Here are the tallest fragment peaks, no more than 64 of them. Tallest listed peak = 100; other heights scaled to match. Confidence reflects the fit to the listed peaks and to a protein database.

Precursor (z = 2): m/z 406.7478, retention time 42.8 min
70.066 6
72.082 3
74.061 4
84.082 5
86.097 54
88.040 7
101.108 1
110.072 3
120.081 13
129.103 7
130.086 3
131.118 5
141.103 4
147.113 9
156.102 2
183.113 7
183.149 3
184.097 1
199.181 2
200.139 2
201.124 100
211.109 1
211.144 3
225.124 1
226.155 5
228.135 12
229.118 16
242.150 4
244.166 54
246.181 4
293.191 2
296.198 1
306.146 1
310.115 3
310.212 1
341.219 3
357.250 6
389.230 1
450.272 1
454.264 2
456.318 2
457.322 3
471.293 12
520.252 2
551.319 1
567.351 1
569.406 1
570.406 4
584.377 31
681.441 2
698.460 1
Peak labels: 70.066 = imm. P | 84.082 = imm. K-NH3 | 86.097 = imm. L/I | 88.040 = a1+ | 101.108 = imm. K | 129.103 = y1-H2O+ | 130.086 = y1-NH3+ | 147.113 = y1+ | 183.149 = int LP-CO | 200.139 = int LN-CO | 201.124 = a2+ | 211.109 = b2-H2O+ | 211.144 = int LP | 226.155 = y2-H2O+ | 228.135 = int LN | 229.118 = b2+ | 244.166 = y2+ | 341.219 = int LLN | 357.250 = y3+ | 454.264 = y4-NH3+ | 471.293 = y4+ | 551.319 = b5-H2O+ | 567.351 = y5-NH3+ | 584.377 = y5+
Potential peptides:
  DLLNLPK (99%)
Elemental formula: C37H65N9O11
Calculated mass: 811.4804 Da
Precursor error: +0.9 ppm
Protein's organism: Photorhabdus laumondii

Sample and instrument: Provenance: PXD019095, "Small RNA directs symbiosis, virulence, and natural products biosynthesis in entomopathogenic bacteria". Biological source: Photorhabdus laumondii. The peptides come from proteins digested with trypsin. The experiment used Q Exactive as its mass spectrometer.